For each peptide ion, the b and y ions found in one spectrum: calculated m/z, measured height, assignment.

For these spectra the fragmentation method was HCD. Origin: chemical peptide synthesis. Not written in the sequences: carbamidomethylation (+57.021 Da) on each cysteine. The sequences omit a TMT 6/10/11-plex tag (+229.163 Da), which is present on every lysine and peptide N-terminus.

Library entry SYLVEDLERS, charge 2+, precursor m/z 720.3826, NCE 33
<pre>
262.1510 , 21 [y(2)]
317.2022 , 20 [b(1)]
480.2656 , 17 [b(2)]
504.2776 , 67 [y(4)]
593.3496 , 26 [b(3)]
619.3046 , 19 [y(5)]
667.8613 , 44 [b(9)++]
692.4180 , 34 [b(4)]
748.3472 , 6 [y(6)]
821.4606 , 20 [b(5)]
847.4156 , 9 [y(7)]
936.4876 , 100 [b(6)]
960.4996 , 21 [y(8)]
1049.5717 , 17 [b(7)]
1123.5630 , 22 [y(9)]
1178.6143 , 17 [b(8)]
</pre>

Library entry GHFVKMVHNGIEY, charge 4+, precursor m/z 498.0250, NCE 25
<pre>
182.0812 , 46 [y(1)]
212.6289 , 3 [b(2)++]
286.1631 , 3 [b(3)++]
311.1237 , 3 [y(2)]
335.6974 , 3 [b(4)++]
343.2199 , 4 [b(5)+++]
386.9001 , 1 [b(6)+++]
419.9229 , 1 [b(7)+++]
424.2506 , 9 [b(2)]
465.6092 , 7 [b(8)+++]
503.6235 , 16 [b(9)+++]
514.3263 , 3 [b(5)++]
522.6307 , 88 [b(10)+++]
560.3254 , 43 [b(11)+++]
571.3190 , 2 [b(3)]
579.8466 , 4 [b(6)++]
603.3396 , 100 [b(12)+++]
629.3807 , 13 [b(7)++]
660.3526 , 3 [y(9)++]
697.9102 , 4 [b(8)++]
709.8868 , 2 [y(10)++]
783.4210 , 2 [y(11)++]
</pre>

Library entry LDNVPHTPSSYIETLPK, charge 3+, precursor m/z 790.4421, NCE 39
<pre>
237.1679 , 1 [y(2)++]
343.2543 , 2 [b(1)]
376.2757 , 14 [y(1)]
453.2558 , 18 [b(6)++]
458.2812 , 12 [b(2)]
473.3285 , 100 [y(2)]
503.7796 , 14 [b(7)++]
552.3060 , 1 [b(8)++]
572.3242 , 33 [b(3)]
586.4125 , 10 [y(3)]
595.8220 , 3 [b(9)++]
639.3380 , 3 [b(10)++]
671.3926 , 64 [b(4)]
687.4603 , 12 [y(4)]
768.4453 , 4 [b(5)]
777.4117 , 3 [b(12)++]
816.5028 , 12 [y(5)]
841.9330 , 3 [b(13)++]
905.5042 , 11 [b(6)]
929.5869 , 8 [y(6)]
1006.5519 , 6 [b(7)]
1092.6503 , 1 [y(7)]
1363.7671 , 4 [y(10)]
</pre>

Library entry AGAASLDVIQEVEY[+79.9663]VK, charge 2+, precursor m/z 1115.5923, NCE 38
<pre>
301.2073 , 19 [b(1)]
358.2288 , 15 [b(2)]
376.2757 , 73 [y(1)]
429.2659 , 31 [b(3)]
475.3441 , 21 [y(2)]
500.3030 , 31 [b(4)]
587.3350 , 29 [b(5)]
700.4191 , 14 [b(6)]
718.3738 , 17 [y(3)]
815.4460 , 100 [b(7)]
847.4164 , 12 [y(4)]
914.5145 , 49 [b(8)]
946.4848 , 15 [y(5)]
1027.5985 , 33 [b(9)]
1155.6571 , 14 [b(10)]
1203.5859 , 3 [y(7)]
1284.6997 , 17 [b(11)]
1316.6700 , 8 [y(8)]
1383.7681 , 7 [b(12)]
1415.7385 , 9 [y(9)]
1512.8107 , 9 [b(13)]
1530.7654 , 5 [y(10)]
</pre>

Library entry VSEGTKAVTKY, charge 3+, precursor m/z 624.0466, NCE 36
<pre>
182.0812 , 7 [y(1)]
329.2386 , 42 [b(1)]
416.2707 , 13 [b(2)]
530.8238 , 27 [b(6)++]
539.3391 , 18 [y(2)]
545.3132 , 25 [b(3)]
566.3423 , 36 [b(7)++]
584.3787 , 13 [y(6)++]
602.3347 , 11 [b(4)]
615.8765 , 36 [b(8)++]
634.9026 , 9 [y(7)++]
640.3867 , 47 [y(3)]
663.4133 , 45 [y(8)++]
666.4004 , 17 [b(9)++]
703.3824 , 10 [b(5)]
727.9346 , 16 [y(9)++]
739.4551 , 25 [y(4)]
771.4506 , 100 [y(10)++]
810.4922 , 30 [y(5)]
1060.6403 , 3 [b(6)]
1131.6774 , 5 [b(7)]
1230.7458 , 5 [b(8)]
1325.8193 , 2 [y(8)]
1541.8939 , 3 [y(10)]
</pre>

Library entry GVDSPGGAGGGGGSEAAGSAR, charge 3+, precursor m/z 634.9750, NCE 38
<pre>
175.1190 , 30 [y(1)]
246.1561 , 9 [y(2)]
333.1881 , 10 [y(3)]
386.2601 , 20 [b(2)]
390.2096 , 67 [y(4)]
461.2467 , 65 [y(5)]
501.2870 , 83 [b(3)]
532.2838 , 92 [y(6)]
588.3190 , 100 [b(4)]
661.3264 , 46 [y(7)]
742.3933 , 28 [b(6)]
748.3584 , 44 [y(8)]
799.4147 , 96 [b(7)]
805.3799 , 41 [y(9)]
862.4013 , 40 [y(10)]
870.4518 , 38 [b(8)]
919.4228 , 49 [y(11)]
927.4733 , 24 [b(9)]
976.4443 , 43 [y(12)]
984.4948 , 11 [b(10)]
1033.4657 , 60 [y(13)]
1041.5162 , 7 [b(11)]
1218.5458 , 8 [y(16)]
</pre>

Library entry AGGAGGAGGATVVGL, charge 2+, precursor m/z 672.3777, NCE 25
<pre>
132.1019 , 12 [y(1)]
189.1234 , 24 [y(2)]
288.1918 , 71 [y(3)]
387.2602 , 12 [y(4)]
486.2874 , 6 [b(4)]
600.3303 , 12 [b(6)]
616.3665 , 6 [y(7)]
671.3674 , 47 [b(7)]
728.3889 , 24 [b(8)]
785.4103 , 18 [b(9)]
856.4474 , 53 [b(10)]
957.4951 , 65 [b(11)]
1056.5636 , 100 [b(12)]
</pre>

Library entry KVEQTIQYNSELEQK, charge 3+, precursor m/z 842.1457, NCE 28
<pre>
376.2757 , 24 [y(1)]
408.2732 , 12 [b(3)++]
472.3025 , 12 [b(4)++]
504.3343 , 29 [y(2)]
522.8263 , 41 [b(5)++]
579.3683 , 53 [b(6)++]
633.3769 , 35 [y(3)]
643.3976 , 100 [b(7)++]
724.9293 , 41 [b(8)++]
746.4610 , 24 [y(4)]
781.9507 , 35 [b(9)++]
825.4668 , 18 [b(10)++]
875.5035 , 12 [y(5)]
889.9881 , 29 [b(11)++]
946.5301 , 12 [b(12)++]
962.5356 , 18 [y(6)]
1011.0514 , 12 [b(13)++]
1076.5785 , 18 [y(7)]
1157.7294 , 6 [b(6)]
1239.6418 , 12 [y(8)]
1367.7004 , 6 [y(9)]
</pre>

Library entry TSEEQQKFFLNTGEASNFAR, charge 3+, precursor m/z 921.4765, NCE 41
<pre>
175.1190 , 100 [y(1)]
246.1561 , 18 [y(2)]
331.2179 , 53 [b(1)]
393.2245 , 20 [y(3)]
418.2499 , 24 [b(2)]
507.2674 , 9 [y(4)]
547.2925 , 48 [b(3)]
594.2994 , 13 [y(5)]
645.3587 , 64 [b(7)++]
665.3365 , 61 [y(6)]
676.3351 , 53 [b(4)]
718.8929 , 58 [b(8)++]
792.4271 , 33 [b(9)++]
804.3937 , 36 [b(5)]
848.9692 , 14 [b(10)++]
851.4006 , 28 [y(8)]
905.9906 , 17 [b(11)++]
932.4523 , 31 [b(6)]
952.4483 , 26 [y(9)]
1066.4912 , 33 [y(10)]
1179.5753 , 17 [y(11)]
1326.6437 , 13 [y(12)]
1473.7122 , 16 [y(13)]
</pre>

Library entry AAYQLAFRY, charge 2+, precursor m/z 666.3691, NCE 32
<pre>
182.0812 , 5 [y(1)]
301.2073 , 39 [b(1)]
338.1823 , 7 [y(2)]
372.2444 , 30 [b(2)]
485.2507 , 8 [y(3)]
535.3077 , 28 [b(3)]
556.2878 , 14 [y(4)]
575.8322 , 81 [b(8)++]
663.3663 , 100 [b(4)]
669.3719 , 14 [y(5)]
776.4504 , 58 [b(5)]
797.4304 , 18 [y(6)]
847.4875 , 76 [b(6)]
960.4938 , 27 [y(7)]
994.5559 , 19 [b(7)]
1031.5309 , 43 [y(8)]
</pre>

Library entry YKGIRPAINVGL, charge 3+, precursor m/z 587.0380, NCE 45
<pre>
132.1019 , 96 [y(1)]
189.1234 , 77 [y(2)]
288.1918 , 6 [y(3)]
375.7494 , 19 [b(2)++]
393.2336 , 26 [b(1)]
404.2601 , 51 [b(3)++]
460.8021 , 49 [b(4)++]
538.8527 , 23 [b(5)++]
587.3790 , 40 [b(6)++]
622.8976 , 53 [b(7)++]
679.4396 , 26 [b(8)++]
736.4611 , 100 [b(9)++]
750.4915 , 11 [b(2)]
807.5129 , 9 [b(3)]
920.5970 , 11 [b(4)]
1009.6153 , 9 [y(10)]
1173.7509 , 6 [b(6)]
</pre>

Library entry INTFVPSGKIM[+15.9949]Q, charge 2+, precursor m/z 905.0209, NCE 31
<pre>
294.1118 , 4 [y(2)]
343.2543 , 51 [b(1)]
407.1959 , 1 [y(3)]
457.2972 , 25 [b(2)]
503.2837 , 3 [y(7)++]
558.3448 , 26 [b(3)]
701.9266 , 31 [b(9)++]
705.4133 , 60 [b(4)]
758.4686 , 43 [b(10)++]
764.4538 , 1 [y(4)]
804.4817 , 100 [b(5)]
821.4752 , 4 [y(5)]
831.9863 , 21 [b(11)++]
908.5073 , 2 [y(6)]
988.5665 , 3 [b(7)]
1005.5601 , 50 [y(7)]
1104.6284 , 8 [y(8)]
1251.6969 , 4 [y(9)]
1352.7445 , 2 [y(10)]
1466.7875 , 4 [y(11)]
</pre>

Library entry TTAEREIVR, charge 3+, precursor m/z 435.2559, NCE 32
<pre>
175.1190 , 100 [y(1)]
274.1874 , 23 [y(2)]
331.2179 , 14 [b(1)]
336.7112 , 57 [y(5)++]
387.2714 , 39 [y(3)]
394.7268 , 31 [b(5)++]
401.2325 , 3 [y(6)++]
432.2656 , 62 [b(2)]
436.7511 , 11 [y(7)++]
459.2481 , 68 [b(6)++]
487.2749 , 16 [y(8)++]
503.3027 , 74 [b(3)]
515.7902 , 99 [b(7)++]
516.3140 , 91 [y(4)]
565.3243 , 100 [b(8)++]
632.3453 , 54 [b(4)]
917.4890 , 2 [b(6)]
1030.5730 , 4 [b(7)]
</pre>

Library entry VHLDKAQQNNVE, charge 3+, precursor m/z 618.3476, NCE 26
<pre>
148.0604 , 12 [y(1)]
247.1288 , 25 [y(2)]
466.2975 , 17 [b(2)]
475.2147 , 8 [y(4)]
526.3369 , 25 [b(5)++]
561.8554 , 42 [b(6)++]
625.8847 , 75 [b(7)++]
689.9140 , 71 [b(8)++]
694.4086 , 8 [b(4)]
746.9354 , 50 [b(9)++]
803.9569 , 100 [b(10)++]
853.4911 , 17 [b(11)++]
</pre>